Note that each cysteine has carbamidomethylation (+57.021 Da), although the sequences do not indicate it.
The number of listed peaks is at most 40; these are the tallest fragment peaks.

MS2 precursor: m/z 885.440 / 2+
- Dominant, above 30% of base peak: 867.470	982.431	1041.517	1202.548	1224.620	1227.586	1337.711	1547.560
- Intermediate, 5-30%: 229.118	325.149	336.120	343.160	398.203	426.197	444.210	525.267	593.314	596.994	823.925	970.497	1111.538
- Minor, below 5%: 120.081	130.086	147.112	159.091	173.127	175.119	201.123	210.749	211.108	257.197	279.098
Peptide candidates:
1) [+27.9949]-SLNTVWAEHLSEEVK, 0.75
2) S[+27.9949]LNTVWAEHLSEEVK, 0.05
3) none of these, 0.20
The fragments leave the site open.
Fragment ions, taking the likeliest candidate:
y9+ 1041.517
b4-H2O+ 426.197
b5-H2O+ 525.267
b4+ 444.210
b3+ 343.160
b3-H2O+ 325.149
b2+ 229.118
a2+ 201.123
y1+ 147.112
b2-H2O+ 211.108
immonium W 159.091
y1-NH3+ 130.086

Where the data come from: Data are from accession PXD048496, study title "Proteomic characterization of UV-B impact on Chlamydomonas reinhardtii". Sample: Chlamydomonas reinhardtii. Experimental condition: material: cells, membrane-enriched pellet; treatment: control (UV-B blocked); time: 16 h; medium: High Salt Medium. Cleaved with trypsin. For these measurements the instrument was Q Exactive HF.